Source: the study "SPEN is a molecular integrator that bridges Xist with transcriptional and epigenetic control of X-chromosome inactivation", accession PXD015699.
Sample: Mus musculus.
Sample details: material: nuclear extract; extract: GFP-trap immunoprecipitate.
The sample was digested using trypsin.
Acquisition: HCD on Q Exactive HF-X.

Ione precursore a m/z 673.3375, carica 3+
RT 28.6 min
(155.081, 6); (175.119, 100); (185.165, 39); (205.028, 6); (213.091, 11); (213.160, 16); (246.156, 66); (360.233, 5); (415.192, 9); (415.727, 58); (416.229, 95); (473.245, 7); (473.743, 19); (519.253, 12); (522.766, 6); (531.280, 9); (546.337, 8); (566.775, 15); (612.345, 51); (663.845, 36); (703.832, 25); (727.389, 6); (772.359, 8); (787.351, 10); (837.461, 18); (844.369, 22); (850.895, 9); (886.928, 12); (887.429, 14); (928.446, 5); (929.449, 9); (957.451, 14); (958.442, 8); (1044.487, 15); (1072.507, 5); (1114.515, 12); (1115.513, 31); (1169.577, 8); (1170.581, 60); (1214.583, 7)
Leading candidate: QIVRDPGAHSLGHMGTDAR (confidence 99%)
Cleavages seen: 9 of 18; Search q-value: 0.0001; Taxon: Mus musculus; Measured neutral mass: 2016.991 Da; Stretches of unproven order: Q1-D5, P6-A8, H13-M14, G15-D17
Marked peaks:
- 155.081: int. PG
- 175.119: y1
- 185.165: int. IV-CO
- 213.160: int. IV
- 246.156: y2
- 519.253: y5
- 522.766: b10-NH3²⁺
- 531.280: b10²⁺
- 612.345: b5
- 703.832: y14²⁺
- 787.351: y7
- 837.461: b8
- 844.369: y8
- 886.928: b17²⁺
- 887.429: b17²⁺+i
- 957.451: y9
- 1044.487: y10